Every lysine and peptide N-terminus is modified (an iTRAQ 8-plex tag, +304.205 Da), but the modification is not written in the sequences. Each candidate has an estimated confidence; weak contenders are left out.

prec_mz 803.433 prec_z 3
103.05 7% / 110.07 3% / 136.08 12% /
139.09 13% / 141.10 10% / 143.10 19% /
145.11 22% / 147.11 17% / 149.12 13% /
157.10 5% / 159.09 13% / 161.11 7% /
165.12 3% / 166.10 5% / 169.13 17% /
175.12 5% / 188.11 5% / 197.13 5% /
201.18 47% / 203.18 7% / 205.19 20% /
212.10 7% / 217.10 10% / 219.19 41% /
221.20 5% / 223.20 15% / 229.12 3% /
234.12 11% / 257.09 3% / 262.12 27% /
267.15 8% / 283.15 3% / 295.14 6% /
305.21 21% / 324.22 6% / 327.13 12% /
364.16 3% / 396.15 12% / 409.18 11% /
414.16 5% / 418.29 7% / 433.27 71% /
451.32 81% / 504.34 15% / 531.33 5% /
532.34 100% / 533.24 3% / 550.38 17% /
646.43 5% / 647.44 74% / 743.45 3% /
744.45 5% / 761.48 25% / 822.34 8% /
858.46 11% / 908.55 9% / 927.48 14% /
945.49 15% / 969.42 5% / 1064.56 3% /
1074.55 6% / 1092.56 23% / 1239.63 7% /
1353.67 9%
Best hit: QVPNDSFFNFFNPVK
Reliability: 99%
PTMs: only the fixed ones; Chemical formula: C100[13C]14H166N26[15N]2O29; Calculated monoisotopic mass: 2407.2786 Da; Intensity explained: 63%; Cleavages seen: 12 of 14; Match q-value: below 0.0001; Residues the ladder does not order: P3-D5
Peak assignments: 451.32 y1; 550.38 y2; 647.44 y3; 324.22 y3^2; 761.48 y4; 908.55 y5; 433.27 b1; 532.34 b2; 858.46 b5; 945.49 b6; 1092.56 b7; 1239.63 b8; 1353.67 b9; 744.45 y4-17; 927.48 b6-18; 1074.55 b7-18; 504.34 a2; 1064.56 a7; 169.13 int VP-28; 197.13 int VP; 212.10 int PN; 234.12 int FN-28; 262.12 int FN; 267.15 int FF-28; 295.14 int FF; 327.13 int PND; 409.18 int FFN; 414.16 int PNDS; 305.21 whole tag

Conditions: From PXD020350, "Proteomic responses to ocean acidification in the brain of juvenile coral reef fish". Biological source: Acanthochromis polyacanthus. Experimental condition: material: whole brain; time: juvenile, 5 weeks old; extract: protein, tryptic peptides, SCX fractionated; mixed channels: control and elevated CO2 (short-term, long-term, inter-generational) for sensitive and tolerant parental phenotypes. The digest was prepared with trypsin. Note that the instrument was Q Exactive HF.